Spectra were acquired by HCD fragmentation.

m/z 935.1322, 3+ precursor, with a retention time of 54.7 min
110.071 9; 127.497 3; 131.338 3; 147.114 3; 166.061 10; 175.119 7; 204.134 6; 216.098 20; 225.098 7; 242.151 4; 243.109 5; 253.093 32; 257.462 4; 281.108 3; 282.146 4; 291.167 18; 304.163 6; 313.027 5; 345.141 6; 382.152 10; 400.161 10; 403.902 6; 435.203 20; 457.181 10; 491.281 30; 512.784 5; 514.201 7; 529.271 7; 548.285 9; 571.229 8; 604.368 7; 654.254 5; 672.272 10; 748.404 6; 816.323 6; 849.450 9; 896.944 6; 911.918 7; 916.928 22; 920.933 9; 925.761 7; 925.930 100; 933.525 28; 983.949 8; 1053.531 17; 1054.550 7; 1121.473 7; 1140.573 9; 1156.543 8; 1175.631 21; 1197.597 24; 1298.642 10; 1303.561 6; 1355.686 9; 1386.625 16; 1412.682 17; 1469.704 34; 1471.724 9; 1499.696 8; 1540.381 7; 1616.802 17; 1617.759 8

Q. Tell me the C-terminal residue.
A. Arginine, i.e. R.

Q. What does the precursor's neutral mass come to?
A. Subtract 1.00728 from the m/z and multiply the result by 3: 2802.375 Da.

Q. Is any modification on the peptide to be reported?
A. No.

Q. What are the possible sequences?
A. TGLQGFLVFHSFGGGTGSGFTSLLMER
Confidence: very strong, 99%

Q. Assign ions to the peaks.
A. 1469.70 y(15), 1197.60 y(11), 435.20 y(3), 216.10 int(GGT), 1053.53 y(9), 1412.68 y(14), 1298.64 y(12), 920.93 y(18)(2+), 548.29 y(4), 1140.57 y(10), 110.07 Imm-H, 849.45 y(7), 175.12 y(1), 304.16 y(2), 748.40 y(6)